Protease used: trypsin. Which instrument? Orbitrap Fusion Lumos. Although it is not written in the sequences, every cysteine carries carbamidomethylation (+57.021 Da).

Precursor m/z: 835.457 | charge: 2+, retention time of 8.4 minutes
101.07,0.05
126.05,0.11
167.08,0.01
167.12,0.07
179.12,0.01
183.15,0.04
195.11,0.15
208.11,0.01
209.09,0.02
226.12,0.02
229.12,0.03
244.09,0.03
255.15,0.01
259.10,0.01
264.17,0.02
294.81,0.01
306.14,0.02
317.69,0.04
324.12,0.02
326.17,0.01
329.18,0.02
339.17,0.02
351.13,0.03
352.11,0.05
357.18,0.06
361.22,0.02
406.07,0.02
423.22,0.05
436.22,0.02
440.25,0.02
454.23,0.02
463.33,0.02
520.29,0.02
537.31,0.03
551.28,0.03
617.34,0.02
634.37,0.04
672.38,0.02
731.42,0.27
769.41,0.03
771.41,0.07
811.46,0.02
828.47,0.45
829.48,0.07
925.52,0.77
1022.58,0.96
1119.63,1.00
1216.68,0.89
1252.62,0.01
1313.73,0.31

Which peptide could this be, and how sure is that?
IDQPPPPPPPPPPAPR
Confidence: 0.99
Runners-up: none found

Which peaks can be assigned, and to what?
Imm-Q = 101.07, int(PP-CO) = 167.12, int(PP) = 195.11, int(QP) = 226.12, b2+ = 229.12, int(DQ) = 244.09, y2-NH3+ = 255.15, a3+ = 329.18, b3-H2O+ = 339.17, b3+ = 357.18, b4-H2O+ = 436.22, b4+ = 454.23, y5-NH3+ = 520.29, y5+ = 537.31, b5+ = 551.28, y6-NH3+ = 617.34, y6+ = 634.37, y7+ = 731.42, y8+ = 828.47, y9+ = 925.52, y10+ = 1022.58, y11+ = 1119.63, y12+ = 1216.68, y13+ = 1313.73